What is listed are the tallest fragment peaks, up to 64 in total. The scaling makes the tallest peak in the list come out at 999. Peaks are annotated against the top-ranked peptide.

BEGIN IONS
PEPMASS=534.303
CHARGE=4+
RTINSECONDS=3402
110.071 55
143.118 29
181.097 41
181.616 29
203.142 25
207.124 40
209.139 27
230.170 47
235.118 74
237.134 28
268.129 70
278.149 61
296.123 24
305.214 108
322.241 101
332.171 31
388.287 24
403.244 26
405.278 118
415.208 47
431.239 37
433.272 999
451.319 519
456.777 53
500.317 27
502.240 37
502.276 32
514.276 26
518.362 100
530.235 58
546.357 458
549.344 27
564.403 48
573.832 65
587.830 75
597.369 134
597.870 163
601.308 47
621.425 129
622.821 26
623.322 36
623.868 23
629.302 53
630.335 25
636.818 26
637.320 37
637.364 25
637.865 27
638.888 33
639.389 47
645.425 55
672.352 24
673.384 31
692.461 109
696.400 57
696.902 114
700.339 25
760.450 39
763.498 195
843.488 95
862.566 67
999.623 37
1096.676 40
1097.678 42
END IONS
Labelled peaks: b1 433.272, y1 451.319, b2 546.357, y5 763.498, y9++ M+1 597.870, y9++ 597.369, y3 621.425, a1 405.278, y4 692.461, whole tag 305.214, a2 518.362, b5-H3PO4 843.488, b8-H3PO4++ 587.830, internal PH 235.118, y6 862.566, y11-H3PO4++ 696.400, imm(H) 110.071, b3 645.425, y2 564.403, y10-H3PO4++ M+1 639.389, y8 M+1 1097.678, y8 1096.676, internal PH-CO 207.124, b4 760.450, b8++ M+1 637.320, y7 999.623, internal PPHV 431.239, y10-H3PO4++ 638.888, internal PPHVA 502.276, internal PPH 332.171, internal HV 237.134, internal HV-CO 209.139, y7++ 500.317, b9-H3PO4++ M+1 637.865, b8++ 636.818, b9-H3PO4++ 637.364
Interpretation: (tmtpro)-QIVDT(ph)PPHVAAGLK(tmtpro)
Match probability: 0.99
Other contenders: none found
PTMs: a TMTpro tag on the N-terminus, phosphorylation on T5 and a TMTpro tag on K14 | Elemental formula: C81[13C]14H159N20[15N]4O28P | Intensity explained: 78% | Bond coverage: 13 of 13 | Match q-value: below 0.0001 | Source protein: Splicing factor 45 (RBM17, Q96I25)

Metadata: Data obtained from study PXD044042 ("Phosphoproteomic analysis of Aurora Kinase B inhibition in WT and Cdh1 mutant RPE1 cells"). Source species: Homo sapiens. Sample details: strain: RPE1; material: cells; tmt mix: wild type and Cdh1 mutant, barasertib and untreated. Proteins were digested with trypsin. Acquisition: HCD on Orbitrap Eclipse.